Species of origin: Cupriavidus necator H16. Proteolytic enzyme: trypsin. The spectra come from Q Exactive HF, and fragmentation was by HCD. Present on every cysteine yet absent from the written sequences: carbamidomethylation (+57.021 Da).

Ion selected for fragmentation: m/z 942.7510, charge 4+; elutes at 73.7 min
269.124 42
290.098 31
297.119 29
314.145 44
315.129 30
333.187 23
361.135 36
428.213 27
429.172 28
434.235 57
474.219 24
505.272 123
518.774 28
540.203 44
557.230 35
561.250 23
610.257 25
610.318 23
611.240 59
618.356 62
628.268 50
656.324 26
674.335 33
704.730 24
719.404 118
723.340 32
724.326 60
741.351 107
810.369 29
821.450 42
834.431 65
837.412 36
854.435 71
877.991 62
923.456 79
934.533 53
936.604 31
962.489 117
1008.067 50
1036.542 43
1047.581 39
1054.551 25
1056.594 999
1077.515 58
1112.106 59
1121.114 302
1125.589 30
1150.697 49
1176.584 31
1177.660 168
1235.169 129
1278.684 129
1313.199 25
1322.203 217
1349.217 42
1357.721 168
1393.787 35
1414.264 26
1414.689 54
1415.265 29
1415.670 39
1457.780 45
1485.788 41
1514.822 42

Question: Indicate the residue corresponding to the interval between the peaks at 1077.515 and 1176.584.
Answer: Taking the difference yields 99.069, in agreement with valine (V), residue mass 99.068.

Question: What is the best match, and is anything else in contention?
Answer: {"GNAADGAAILSIASSDIEPFLIRPLVVDQDTLATSAR": 0.99}

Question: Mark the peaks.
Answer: 333.19 y(3), 434.24 y(4), 505.27 y(5), 618.36 y(6), 719.40 y(7), 834.43 y(8), 962.49 y(9), 1077.52 y(10), 1176.58 y(11), 1485.79 y(14), 821.45 y(15)++, 877.99 y(16)++, 934.53 y(17)++, 1008.07 y(18)++, 1056.59 y(19)++, 704.73 y(19)+++, 1121.11 y(20)++, 1177.66 y(21)++, 1235.17 y(22)++, 1278.68 y(23)++, 1322.20 y(24)++, 1357.72 y(25)++, 1414.26 y(26)++, 1457.78 y(27)++, 1047.58 y(29)+++, 314.15 b(4), 429.17 b(5), 557.23 b(7), 628.27 b(8), 741.35 b(9), 854.44 b(10), 1054.55 b(12), 1125.59 b(13), 1414.69 b(16), 1112.11 y(20)-H2O++, 1313.20 y(24)-H2O++, 1349.22 y(25)-NH3++, 297.12 b(4)-NH3, 540.20 b(7)-NH3, 610.26 b(8)-H2O, 611.24 b(8)-NH3, 723.34 b(9)-H2O, 724.33 b(9)-NH3, 837.41 b(10)-NH3, 923.46 b(11)-H2O, 1036.54 b(12)-H2O, 290.10 internal SSD, 315.13 internal AADG, 361.14 internal ASSD

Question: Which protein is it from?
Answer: LysM peptidoglycan-binding domain-containing protein (H16_A3701, Q0K5G4), residues 151 to 187.

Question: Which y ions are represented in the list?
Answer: y3, y4, y5, y6, y7, y8, y9, y10, y11, y14, y15, y16, y17, y18, y19, y20, y21, y22, y23, y24, y25, y26, y27 and y29.